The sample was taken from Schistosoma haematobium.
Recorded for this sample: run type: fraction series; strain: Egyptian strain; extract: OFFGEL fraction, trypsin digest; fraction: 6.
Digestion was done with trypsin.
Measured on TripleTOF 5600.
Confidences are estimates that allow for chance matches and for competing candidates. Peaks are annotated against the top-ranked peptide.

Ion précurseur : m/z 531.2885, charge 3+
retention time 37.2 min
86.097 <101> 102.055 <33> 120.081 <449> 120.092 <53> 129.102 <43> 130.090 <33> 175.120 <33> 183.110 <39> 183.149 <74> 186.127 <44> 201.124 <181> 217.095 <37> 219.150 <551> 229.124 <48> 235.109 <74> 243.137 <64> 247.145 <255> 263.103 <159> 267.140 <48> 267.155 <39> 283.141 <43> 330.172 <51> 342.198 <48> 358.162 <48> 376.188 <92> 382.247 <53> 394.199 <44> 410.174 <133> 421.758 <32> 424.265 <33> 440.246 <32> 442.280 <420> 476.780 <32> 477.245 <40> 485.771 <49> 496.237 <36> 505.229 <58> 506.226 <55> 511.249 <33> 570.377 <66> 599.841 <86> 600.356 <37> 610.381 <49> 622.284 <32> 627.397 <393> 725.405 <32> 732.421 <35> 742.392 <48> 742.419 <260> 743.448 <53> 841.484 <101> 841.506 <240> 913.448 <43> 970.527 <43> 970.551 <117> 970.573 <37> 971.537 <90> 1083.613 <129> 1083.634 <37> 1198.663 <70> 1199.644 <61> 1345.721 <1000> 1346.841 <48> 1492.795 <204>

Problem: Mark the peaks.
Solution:
mz,ion
86.10,immonium L/I
102.06,immonium E
120.08,immonium F
175.12,y1
186.13,int(GK)
219.15,a2
235.11,int(FD-CO)
243.14,int(IE)
247.15,b2
263.10,int(FD)
342.20,int(IEV)
358.16,int(DIE)
376.19,int(FDI)
410.17,int(FFD)
424.27,y4-H2O
442.28,y4
476.78,y9-H2O 2+
477.25,y9-NH3 2+
485.77,y9 2+
505.23,int(FDIE)
570.38,y5
599.84,y11 2+
610.38,y6-NH3
627.40,y6
725.41,y7-NH3
742.42,y7
841.48,y8
970.53,y9
1083.61,y10
1198.66,y11
1345.72,y12
1492.80,y13

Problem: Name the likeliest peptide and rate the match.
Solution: VFFDIEVDGKPLGR
ID confidence: near certain, 99%